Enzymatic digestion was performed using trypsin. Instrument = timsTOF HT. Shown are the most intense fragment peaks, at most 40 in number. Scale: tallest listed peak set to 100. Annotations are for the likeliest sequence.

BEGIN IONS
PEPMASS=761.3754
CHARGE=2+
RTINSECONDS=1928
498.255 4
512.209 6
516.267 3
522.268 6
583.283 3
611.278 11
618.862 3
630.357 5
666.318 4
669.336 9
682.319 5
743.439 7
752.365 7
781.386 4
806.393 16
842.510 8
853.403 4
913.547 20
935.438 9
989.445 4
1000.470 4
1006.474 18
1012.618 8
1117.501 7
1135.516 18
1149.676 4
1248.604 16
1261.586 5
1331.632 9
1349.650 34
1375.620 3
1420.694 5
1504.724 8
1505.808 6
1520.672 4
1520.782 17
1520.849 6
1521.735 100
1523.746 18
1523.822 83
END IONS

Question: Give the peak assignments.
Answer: y4 (522.268), y5 +F (669.336), y6 +H (806.393), y7 +E (935.438), y8 +A (1006.474), y9 +E (1135.516), y10 +L (1248.604), y11 +T (1349.650), y12 +A (1420.694), b5 (516.267), b8 +AEH (853.403), b9 +F (1000.470), b11 +NF (1261.586), b12 +N (1375.620), y8-NH3 (989.445), y9-H2O (1117.501), y11-H2O (1331.632), y11-H2O++ (666.318), b5-H2O (498.255), precursor-H2O++ (752.365), precursor (1521.735)

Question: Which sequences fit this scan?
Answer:
  TATLEAEHFNFNK, very high, 99%

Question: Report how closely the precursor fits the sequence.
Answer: Theoretical m/z = 761.3703, thus error = +6.8 ppm.

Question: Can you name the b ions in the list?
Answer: b5, b8, b9, b11 and b12.